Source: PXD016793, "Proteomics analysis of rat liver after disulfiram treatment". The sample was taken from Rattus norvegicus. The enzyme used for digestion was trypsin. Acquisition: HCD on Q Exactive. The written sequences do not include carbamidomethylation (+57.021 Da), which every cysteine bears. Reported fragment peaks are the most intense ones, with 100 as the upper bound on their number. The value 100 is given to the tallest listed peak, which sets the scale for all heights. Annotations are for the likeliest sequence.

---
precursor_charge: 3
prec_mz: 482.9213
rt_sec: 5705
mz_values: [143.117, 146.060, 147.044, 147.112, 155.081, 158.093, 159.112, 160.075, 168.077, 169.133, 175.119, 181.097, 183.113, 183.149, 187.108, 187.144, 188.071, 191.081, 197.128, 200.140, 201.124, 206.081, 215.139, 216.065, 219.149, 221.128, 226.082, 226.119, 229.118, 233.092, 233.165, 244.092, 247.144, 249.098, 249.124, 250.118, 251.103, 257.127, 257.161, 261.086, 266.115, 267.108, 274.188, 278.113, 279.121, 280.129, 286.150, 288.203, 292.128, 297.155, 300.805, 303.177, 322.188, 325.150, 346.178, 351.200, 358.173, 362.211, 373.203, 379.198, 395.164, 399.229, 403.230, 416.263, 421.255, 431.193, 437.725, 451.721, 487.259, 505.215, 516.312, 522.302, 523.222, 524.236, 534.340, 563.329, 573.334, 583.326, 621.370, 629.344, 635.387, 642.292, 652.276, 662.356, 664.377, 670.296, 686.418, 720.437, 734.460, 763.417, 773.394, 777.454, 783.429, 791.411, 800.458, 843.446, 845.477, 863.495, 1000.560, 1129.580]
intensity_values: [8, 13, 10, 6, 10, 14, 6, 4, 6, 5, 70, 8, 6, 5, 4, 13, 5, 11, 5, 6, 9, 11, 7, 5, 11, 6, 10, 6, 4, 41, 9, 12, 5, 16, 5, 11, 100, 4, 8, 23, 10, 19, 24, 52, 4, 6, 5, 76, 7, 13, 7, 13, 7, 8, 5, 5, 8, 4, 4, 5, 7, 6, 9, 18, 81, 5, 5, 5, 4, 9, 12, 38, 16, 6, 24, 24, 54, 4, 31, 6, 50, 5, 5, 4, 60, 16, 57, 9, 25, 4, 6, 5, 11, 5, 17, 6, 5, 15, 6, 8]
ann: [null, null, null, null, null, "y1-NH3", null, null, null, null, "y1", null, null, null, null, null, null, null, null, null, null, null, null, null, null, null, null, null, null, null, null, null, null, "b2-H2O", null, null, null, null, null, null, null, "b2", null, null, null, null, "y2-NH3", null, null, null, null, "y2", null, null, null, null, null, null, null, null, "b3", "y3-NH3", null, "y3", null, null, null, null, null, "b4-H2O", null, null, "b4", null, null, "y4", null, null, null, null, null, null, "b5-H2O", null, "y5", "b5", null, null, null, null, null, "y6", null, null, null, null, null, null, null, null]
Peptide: EHQQFITFLQR
Certainty: 99%
Elemental formula: C66H99N19O18; Theoretical neutral mass: 1445.7415 Da; Share of listed intensity explained: 20%; Cleavages seen: 9 of 10; From protein: Glycerol-3-phosphate acyltransferase 1, mitochondrial (Gpam, P97564); Precursor neutral mass: 1445.742 Da; Residues whose order the peaks leave open: E1-H2
Probable second peptide in the scan: YNLGLDLR, charge 2, m/z 482.27; its peaks: b2 278.113, y2 288.203, y3 403.230, y4 516.312, y5 573.334, y6 686.418, y7 800.458